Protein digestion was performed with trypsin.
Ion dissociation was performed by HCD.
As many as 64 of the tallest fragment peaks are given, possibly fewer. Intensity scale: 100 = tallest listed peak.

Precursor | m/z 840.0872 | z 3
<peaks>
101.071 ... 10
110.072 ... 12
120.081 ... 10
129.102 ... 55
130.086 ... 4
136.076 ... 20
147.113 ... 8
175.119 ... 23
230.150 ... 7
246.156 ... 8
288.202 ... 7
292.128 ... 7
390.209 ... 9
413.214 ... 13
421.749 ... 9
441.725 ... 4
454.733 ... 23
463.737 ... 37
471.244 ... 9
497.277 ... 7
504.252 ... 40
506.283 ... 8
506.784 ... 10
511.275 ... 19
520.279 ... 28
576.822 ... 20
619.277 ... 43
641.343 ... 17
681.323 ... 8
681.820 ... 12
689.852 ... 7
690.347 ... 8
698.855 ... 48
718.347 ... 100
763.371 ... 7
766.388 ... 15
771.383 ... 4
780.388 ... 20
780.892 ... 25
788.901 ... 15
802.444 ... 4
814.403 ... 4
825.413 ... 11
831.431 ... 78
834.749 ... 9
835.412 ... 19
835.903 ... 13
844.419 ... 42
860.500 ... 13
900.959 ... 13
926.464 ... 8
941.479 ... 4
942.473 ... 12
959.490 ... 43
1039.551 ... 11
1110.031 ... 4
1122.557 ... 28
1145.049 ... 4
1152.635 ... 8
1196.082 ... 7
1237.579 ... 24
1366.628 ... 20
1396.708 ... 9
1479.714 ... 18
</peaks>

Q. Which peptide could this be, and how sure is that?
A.
1. KTATQTGHTLLEDYQIVDNSQR [high]

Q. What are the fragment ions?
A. 101.071 imm. Q; 110.072 imm. H; 136.076 imm. Y; 175.119 y1; 230.150 b2; 292.128 internal YQ; 390.209 y3; 413.214 b8 2+; 454.733 b9-H2O 2+; 463.737 b9 2+; 471.244 y8-H2O 2+; 504.252 y4; 511.275 b10-H2O 2+; 520.279 b10 2+; 576.822 b11 2+; 619.277 y5; 641.343 b12 2+; 689.852 b13-H2O 2+; 690.347 b13-NH3 2+; 698.855 b13 2+; 718.347 y6; 771.383 b14-H2O 2+; 780.388 b14 2+; 780.892 b14 2+ iso1; 814.403 y7-NH3; 825.413 b8; 831.431 y7; 835.412 b15-H2O 2+; 835.903 b15-NH3 2+; 844.419 b15 2+; 900.959 b16 2+; 926.464 b9; 941.479 y8-H2O; 959.490 y8; 1039.551 b10; 1122.557 y9; 1145.049 y20 2+; 1152.635 b11; 1237.579 y10; 1366.628 y11; 1396.708 b13; 1479.714 y12

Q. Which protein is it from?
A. Spartin (SPART, Q8N0X7), residues 615 to 636.